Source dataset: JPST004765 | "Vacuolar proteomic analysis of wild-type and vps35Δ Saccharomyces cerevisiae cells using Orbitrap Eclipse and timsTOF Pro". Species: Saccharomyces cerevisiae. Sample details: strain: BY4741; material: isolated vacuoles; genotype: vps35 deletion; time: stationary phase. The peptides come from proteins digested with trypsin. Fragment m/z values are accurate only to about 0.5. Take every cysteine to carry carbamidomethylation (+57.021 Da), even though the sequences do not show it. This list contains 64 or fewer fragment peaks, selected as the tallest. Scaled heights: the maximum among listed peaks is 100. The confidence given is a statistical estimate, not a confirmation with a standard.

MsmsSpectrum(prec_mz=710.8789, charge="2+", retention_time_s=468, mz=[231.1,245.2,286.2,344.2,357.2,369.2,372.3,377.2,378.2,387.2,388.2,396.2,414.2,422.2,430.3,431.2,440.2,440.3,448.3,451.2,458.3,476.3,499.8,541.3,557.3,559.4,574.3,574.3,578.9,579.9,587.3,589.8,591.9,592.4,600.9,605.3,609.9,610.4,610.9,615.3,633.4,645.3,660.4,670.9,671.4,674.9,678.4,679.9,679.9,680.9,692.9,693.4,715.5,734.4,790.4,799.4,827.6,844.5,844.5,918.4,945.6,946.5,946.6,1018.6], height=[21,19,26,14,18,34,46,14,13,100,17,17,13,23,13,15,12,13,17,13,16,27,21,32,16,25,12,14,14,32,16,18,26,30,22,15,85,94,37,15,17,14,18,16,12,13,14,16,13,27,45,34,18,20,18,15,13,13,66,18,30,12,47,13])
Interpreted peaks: y3 +KPK (372.3), y6 +TEI (715.5), y7 +E (844.5), y8 +T (945.6), y11++ +TTA (609.9), y12++ +T (660.4), b5 (476.3), b3-H2O (286.2), b4-H2O (387.2), b5-H2O (458.3), b9-H2O (918.4), a4 (377.2), a5 (448.3), b6-H2O or y10++ (559.4), b4-H2O M+1 (388.2), y8 M+1 (946.5)
Possible sequences:
1) TTTTATETEIKPK (almost certain, 99%)
Formula: C60H105N15O24
Theoretical neutral mass: 1419.7457 Da
Precursor mass error: -1.7 ppm
Matched intensity: 35%
Bonds covered: 6 of 12
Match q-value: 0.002
Species: Saccharomyces cerevisiae
Measured neutral mass: 1419.743 Da
Termini: one end was not made by the enzyme